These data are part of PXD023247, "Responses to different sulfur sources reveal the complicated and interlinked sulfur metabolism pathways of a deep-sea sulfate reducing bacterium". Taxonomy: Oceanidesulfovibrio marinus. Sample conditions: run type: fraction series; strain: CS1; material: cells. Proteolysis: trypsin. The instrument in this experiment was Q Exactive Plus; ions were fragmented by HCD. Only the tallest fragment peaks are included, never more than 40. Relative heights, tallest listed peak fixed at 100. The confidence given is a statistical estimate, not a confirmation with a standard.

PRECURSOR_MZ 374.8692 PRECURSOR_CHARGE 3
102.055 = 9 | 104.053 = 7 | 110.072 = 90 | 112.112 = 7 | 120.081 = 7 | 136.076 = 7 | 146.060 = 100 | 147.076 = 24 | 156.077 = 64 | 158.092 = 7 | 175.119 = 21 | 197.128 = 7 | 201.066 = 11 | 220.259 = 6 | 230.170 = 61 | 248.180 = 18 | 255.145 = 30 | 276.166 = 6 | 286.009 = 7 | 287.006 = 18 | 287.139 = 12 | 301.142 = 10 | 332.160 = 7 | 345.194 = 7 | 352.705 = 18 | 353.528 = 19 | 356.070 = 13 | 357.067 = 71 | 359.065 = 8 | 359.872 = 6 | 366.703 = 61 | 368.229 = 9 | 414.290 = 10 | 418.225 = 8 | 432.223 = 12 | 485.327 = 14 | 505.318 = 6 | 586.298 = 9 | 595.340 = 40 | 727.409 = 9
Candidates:
1. [TMT6plex]-DIHHMIQ, 95%
Modified residues: a TMT 6/10/11-plex tag on the N-terminus
Formula: C46[13C]4H80N13[15N]O13S
Matched intensity: 35%
Bonds covered: 5 of 6
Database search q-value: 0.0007
From protein: NADH-quinone oxidoreductase subunit D (DQK91_08940, A0A6P1ZI24)
Protein's organism: Oceanidesulfovibrio marinus
Specificity: one end was not made by the enzyme
Residues whose order the peaks leave open: I2-H3
Assigned peaks: imm M at 104.053, imm H at 110.072, y1 at 147.076, tag ion at 230.170, b1 at 345.194, b4 2+ at 366.703, b5 2+ at 432.223, b3 at 595.340